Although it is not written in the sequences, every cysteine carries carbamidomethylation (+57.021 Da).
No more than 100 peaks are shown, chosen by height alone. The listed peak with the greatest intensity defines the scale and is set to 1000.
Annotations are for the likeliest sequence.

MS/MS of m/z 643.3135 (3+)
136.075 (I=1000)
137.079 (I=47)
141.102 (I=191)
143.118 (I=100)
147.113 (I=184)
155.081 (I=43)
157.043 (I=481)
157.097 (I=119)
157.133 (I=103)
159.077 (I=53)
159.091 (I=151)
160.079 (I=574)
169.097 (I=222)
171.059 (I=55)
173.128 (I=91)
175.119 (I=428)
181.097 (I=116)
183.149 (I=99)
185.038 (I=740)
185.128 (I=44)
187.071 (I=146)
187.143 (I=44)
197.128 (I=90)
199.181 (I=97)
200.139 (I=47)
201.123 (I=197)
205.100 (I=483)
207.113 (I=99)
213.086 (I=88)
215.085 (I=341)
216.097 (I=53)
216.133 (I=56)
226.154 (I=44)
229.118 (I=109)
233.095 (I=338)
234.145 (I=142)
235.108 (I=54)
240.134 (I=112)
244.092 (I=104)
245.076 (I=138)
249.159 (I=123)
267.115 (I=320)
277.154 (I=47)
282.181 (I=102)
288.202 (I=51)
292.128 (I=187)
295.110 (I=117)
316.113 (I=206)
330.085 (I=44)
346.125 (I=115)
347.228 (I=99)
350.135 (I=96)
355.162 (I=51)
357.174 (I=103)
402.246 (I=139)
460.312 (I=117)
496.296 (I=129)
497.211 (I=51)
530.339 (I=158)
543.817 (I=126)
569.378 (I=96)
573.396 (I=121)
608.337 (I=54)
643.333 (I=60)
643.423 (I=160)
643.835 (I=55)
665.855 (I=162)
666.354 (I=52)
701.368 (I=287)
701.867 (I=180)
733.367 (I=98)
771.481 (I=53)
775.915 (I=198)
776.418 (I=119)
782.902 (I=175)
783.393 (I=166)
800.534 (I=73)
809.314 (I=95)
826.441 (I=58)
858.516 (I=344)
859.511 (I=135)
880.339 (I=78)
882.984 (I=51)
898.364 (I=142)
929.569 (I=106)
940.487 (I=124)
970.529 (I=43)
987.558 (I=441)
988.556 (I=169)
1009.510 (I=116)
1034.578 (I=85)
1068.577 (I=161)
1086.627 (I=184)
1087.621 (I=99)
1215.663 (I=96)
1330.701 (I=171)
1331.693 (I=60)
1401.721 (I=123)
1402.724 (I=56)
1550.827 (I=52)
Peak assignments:
  136.075 imm(Y)
  205.100 a2
  987.558 y8
  175.119 y1
  858.516 y7
  215.085 b2-H2O
  233.095 b2
  701.368 y12++
  316.113 ADE internal
  1086.627 y9
  701.867 y12++ M+1
  782.902 y13++
  1330.701 y11
  988.556 y8 M+1
  665.855 y11++
  530.339 y4
  402.246 y3
  543.817 y9++
  1401.721 y12
  346.125 b3-H2O
  1087.621 y9 M+1
  350.135 YAD internal
  1215.663 y10
  1331.693 y11 M+1
  1402.724 y12 M+1
  608.337 y10++
  771.481 y6
  666.354 y11++ M+1
  288.202 y2
  137.079 imm(Y) M+1
  970.529 y8-NH3
Best hit: MTMYADEVESQLKNIR (99%)
Molecular formula: C81H134N22O28S2
Calculated monoisotopic mass: 1926.9179 Da
Protein's organism: Homo sapiens
Measured neutral mass: 1926.919 Da
Probable second peptide in the scan: SNHSAQDSAVENLLLLSK/3 at m/z 642.67, with y1 147.113, y2 234.145, y3 347.228, y4 460.312, b5 497.211, y5 573.396, b9 898.364, y8 929.569

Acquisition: The biological source of the sample is Homo sapiens. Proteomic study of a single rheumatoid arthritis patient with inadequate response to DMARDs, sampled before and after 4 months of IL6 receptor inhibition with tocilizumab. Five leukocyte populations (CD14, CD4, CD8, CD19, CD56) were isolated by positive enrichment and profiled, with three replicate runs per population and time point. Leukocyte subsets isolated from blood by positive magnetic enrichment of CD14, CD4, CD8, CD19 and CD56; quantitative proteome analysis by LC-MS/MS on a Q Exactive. Sample details: clinical group: rheumatoid arthritis; material: CD14+ monocytes; method: LC-MS/MS Q Exactive. The proteins were cleaved with trypsin. Fragmentation was done with HCD.